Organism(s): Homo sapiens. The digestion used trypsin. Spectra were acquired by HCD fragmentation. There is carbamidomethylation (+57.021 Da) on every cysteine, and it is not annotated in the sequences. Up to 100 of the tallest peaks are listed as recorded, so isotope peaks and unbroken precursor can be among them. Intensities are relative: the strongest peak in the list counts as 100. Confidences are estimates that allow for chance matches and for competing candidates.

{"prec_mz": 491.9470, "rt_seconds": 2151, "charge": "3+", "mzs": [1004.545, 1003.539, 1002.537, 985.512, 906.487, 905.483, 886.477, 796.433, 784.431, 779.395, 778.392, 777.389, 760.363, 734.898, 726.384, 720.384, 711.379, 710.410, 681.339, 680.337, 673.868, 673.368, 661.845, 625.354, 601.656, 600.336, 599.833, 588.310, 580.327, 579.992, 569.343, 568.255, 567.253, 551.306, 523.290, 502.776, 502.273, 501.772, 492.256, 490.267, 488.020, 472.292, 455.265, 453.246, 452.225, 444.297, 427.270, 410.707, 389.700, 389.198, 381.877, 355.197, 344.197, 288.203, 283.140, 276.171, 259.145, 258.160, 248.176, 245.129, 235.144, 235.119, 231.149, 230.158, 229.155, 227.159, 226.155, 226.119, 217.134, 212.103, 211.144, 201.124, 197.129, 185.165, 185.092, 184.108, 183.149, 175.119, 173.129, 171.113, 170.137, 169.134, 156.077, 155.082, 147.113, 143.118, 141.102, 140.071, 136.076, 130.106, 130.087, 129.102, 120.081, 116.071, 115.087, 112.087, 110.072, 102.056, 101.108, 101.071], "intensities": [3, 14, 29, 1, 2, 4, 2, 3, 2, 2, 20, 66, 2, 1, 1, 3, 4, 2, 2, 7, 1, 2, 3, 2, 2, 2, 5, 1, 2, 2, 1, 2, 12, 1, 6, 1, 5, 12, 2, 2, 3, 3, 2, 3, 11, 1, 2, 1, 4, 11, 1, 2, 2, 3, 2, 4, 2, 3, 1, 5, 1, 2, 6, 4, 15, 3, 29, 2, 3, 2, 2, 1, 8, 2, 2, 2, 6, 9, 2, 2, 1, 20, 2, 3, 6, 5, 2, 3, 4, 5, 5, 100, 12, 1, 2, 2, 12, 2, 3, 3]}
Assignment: KFPVPKPIDYNR, probability 0.99
Mods: none
Calculated monoisotopic mass: 1472.8140 Da
Error: +3.5 ppm
Cleavages seen: 10 of 11
Source protein: Serine/threonine-protein kinase RIO2 (RIOK2, Q9BVS4)
Species: Homo sapiens
Neutral mass: 1472.819 Da
Residues the ladder does not order: Y10-N11
Ions assigned: 175.119 = y1+ | 452.225 = y3+ | 567.253 = y4+ | 680.337 = y5+ | 777.389 = y6+ | 389.198 = y6++ | 905.483 = y7+ | 453.246 = y7++ | 1002.537 = y8+ | 501.772 = y8++ | 551.306 = y9++ | 599.833 = y10++ | 673.368 = y11++ | 276.171 = b2+ | 472.292 = b4+ | 569.343 = b5+ | 760.363 = y6-NH3+ | 985.512 = y8-NH3+ | 258.160 = b2-H2O+ | 259.145 = b2-NH3+ | 455.265 = b4-NH3+ | 101.108 = a1+ | 248.176 = a2+ | 444.297 = a4+ | 344.197 = internal-FPV | 112.087 = immonium R-NH3 | 120.081 = immonium F | 136.076 = immonium Y | 389.700 = y6++ iso1 | 502.273 = y8++ iso1 | 502.776 = y8++ iso2 | 568.255 = y4+ iso1 | 600.336 = y10++ iso1 | 673.868 = y11++ iso1 | 681.339 = y5+ iso1 | 778.392 = y6+ iso1 | 779.395 = y6+ iso2 | 906.487 = y7+ iso1 | 1003.539 = y8+ iso1 | 1004.545 = y8+ iso2